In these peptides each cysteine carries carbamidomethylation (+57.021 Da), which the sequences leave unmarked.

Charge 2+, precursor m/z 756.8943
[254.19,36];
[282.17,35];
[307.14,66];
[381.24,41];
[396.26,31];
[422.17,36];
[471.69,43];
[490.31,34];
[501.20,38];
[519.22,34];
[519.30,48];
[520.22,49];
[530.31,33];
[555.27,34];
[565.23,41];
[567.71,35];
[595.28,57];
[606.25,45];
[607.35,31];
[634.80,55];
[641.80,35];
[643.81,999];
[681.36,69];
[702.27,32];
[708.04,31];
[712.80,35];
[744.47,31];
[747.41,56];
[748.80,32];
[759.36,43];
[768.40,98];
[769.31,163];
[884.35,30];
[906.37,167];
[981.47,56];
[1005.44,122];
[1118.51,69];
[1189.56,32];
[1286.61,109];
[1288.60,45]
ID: IIPAIVHYSPDCK (confidence 99%)
Mods: only the fixed ones; Elemental formula: C69H109N17O19S; Error: -4.4 ppm; Intensity explained: 68%; Backbone bonds with an ion: 10 of 12; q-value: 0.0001
Peak assignments: 307.14 is y2 | 422.17 is y3 | 519.22 is y4 | 606.25 is y5 | 769.31 is y6 | 906.37 is y7 | 1005.44 is y8 | 1118.51 is y9 | 1189.56 is y10 | 595.28 is y10^2 | 1286.61 is y11 | 643.81 is y11^2 | 744.47 is b7 | 501.20 is y4-H2O | 634.80 is y11-H2O^2 | 681.36 is internal PAIVHY

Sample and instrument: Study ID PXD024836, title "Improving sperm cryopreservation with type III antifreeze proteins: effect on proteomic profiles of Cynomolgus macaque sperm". Recorded for this sample: organism: Macaca fascicularis; material: sperm. Peptides were produced with trypsin as the protease. Instrument = timsTOF Pro.